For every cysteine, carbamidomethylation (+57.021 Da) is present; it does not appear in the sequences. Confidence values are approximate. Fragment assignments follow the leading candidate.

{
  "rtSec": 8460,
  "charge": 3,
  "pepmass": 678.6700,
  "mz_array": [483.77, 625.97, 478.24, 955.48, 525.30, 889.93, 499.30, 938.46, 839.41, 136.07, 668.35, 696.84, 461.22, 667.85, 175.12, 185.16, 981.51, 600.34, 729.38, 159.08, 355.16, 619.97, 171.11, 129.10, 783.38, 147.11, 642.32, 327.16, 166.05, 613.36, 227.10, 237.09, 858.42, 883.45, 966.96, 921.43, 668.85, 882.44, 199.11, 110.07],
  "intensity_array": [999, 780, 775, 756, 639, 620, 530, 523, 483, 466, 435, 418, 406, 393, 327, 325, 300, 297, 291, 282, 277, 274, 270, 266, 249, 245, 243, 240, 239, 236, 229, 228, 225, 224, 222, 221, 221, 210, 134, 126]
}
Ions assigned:
m/z 175.12: y1
m/z 499.30: y4
m/z 600.34: y5
m/z 729.38: y6
m/z 858.42: y7
m/z 955.48: y8
m/z 478.24: y8^2+
m/z 696.84: y12^2+
m/z 839.41: y14^2+
m/z 889.93: y15^2+
m/z 938.46: y16^2+
m/z 625.97: y16^3+
m/z 966.96: y17^2+
m/z 159.08: b2
m/z 642.32: b6
m/z 921.43: b17-H2O^2+
m/z 171.11: int PT-CO
m/z 199.11: int PT
m/z 227.10: int EP
Putative IDs:
- TGPTERPPNEPEETPVQR (confidence 90%)
Modified residues: none
Calculated monoisotopic mass: 2032.9814 Da
Source protein: Acylglycerol kinase, mitochondrial (AGK, Q53H12)
Position in protein: 255-272
Residues whose order the peaks leave open: E5-R6, P7-E10, P15-Q17

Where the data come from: The sample derives from Homo sapiens. The sample: extract: multidrug inhibitor bead kinase enrichment; method: 2 m monolithic silica-C18 column, Q Exactive. Dissociation method: HCD.